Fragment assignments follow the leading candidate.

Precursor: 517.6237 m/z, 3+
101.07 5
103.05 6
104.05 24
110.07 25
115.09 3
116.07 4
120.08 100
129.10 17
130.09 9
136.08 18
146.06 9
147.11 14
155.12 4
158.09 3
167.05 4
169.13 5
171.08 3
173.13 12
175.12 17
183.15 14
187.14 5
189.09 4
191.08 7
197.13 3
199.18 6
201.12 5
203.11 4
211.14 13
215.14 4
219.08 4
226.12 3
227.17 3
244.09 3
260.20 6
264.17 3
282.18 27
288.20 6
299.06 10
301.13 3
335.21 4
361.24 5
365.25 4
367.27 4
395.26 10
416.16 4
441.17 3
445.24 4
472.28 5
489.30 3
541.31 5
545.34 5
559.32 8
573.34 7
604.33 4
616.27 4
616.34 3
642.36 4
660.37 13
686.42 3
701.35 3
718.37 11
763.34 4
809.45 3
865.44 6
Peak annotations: {"imm. Q": 101.07, "imm. F": 120.08, "y1-18": 129.10, "y1-17": 130.09, "imm. Y": 136.08, "y1": 147.11, "y2": 260.20, "a2": 264.17, "internal-PLA": 282.18, "y3": 361.24, "internal-PLAL": 395.26, "internal-YPLA": 445.24, "y4": 489.30, "a5": 545.34, "b5": 573.34, "y5": 604.33, "b6": 686.42, "y6-17": 701.35, "y6": 718.37, "y7": 865.44}
Candidate: KYPLALFNDQTLK
Confidence: confident
PTMs: none
Elemental formula: C73H115N17O20
Monoisotopic mass: 1549.8504 Da
Explained intensity: 48%
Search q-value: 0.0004
From protein: Plasma protease C1 inhibitor (Serping1, Q6P734)

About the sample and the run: Derived from Rattus norvegicus. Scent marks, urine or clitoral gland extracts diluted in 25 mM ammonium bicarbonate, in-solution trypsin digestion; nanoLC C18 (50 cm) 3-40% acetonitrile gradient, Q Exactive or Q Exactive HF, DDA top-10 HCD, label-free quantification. The sample: method: nanoLC-MS/MS, data-dependent acquisition, label-free. Digestion protease: trypsin.